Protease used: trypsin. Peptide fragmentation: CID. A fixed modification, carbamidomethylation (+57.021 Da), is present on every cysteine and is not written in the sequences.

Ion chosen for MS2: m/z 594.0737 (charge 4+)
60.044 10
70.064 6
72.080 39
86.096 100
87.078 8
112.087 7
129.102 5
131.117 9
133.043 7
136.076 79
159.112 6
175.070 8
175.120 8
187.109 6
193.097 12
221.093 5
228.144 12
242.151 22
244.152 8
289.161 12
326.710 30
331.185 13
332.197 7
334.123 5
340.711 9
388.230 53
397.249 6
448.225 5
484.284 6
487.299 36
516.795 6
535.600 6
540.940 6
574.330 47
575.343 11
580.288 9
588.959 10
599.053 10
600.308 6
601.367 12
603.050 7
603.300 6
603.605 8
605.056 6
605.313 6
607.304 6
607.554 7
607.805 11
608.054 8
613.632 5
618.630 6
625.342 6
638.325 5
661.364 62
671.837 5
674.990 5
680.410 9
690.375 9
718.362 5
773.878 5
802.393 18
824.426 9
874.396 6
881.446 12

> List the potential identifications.
IQKNPVLQQVACLGYSSVVNR
Confidence: 99%

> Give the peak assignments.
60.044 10 immonium S
70.064 6 immonium P
72.080 39 immonium V
86.096 100 immonium L/I
87.078 8 none
112.087 7 immonium R-17
129.102 5 none
131.117 9 none
133.043 7 immonium C(cam)
136.076 79 immonium Y
159.112 6 int SV-28
175.070 8 int SS
175.120 8 y1
187.109 6 int SV
193.097 12 int GY-28
221.093 5 int GY
228.144 12 none
242.151 22 b2
244.152 8 y4(2+)
289.161 12 y2
326.710 30 none
331.185 13 y6(2+)
332.197 7 b6-17(2+)
334.123 5 none
340.711 9 b6(2+)
388.230 53 y3
397.249 6 b7(2+)
448.225 5 none
484.284 6 b4
487.299 36 y4
516.795 6 b9-17(2+)
535.600 6 none
540.940 6 none
574.330 47 y5
575.343 11 none
580.288 9 none
588.959 10 none
599.053 10 none
600.308 6 none
601.367 12 none
603.050 7 none
603.300 6 none
603.605 8 none
605.056 6 none
605.313 6 none
607.304 6 none
607.554 7 none
607.805 11 none
608.054 8 none
613.632 5 none
618.630 6 none
625.342 6 none
638.325 5 none
661.364 62 y6
671.837 5 none
674.990 5 none
680.410 9 b6
690.375 9 b12(2+)
718.362 5 y13-17(2+)
773.878 5 none
802.393 18 none
824.426 9 y7
874.396 6 none
881.446 12 y8

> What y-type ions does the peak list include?
y1, y2, y3, y4, y5, y6, y7 and y8.

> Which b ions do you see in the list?
b2, b4, b6, b7 and b12.

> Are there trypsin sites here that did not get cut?
Yes: after K3 (1 in all).

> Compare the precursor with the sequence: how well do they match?
From the calculated m/z, 594.0731, an error of +0.9 ppm follows.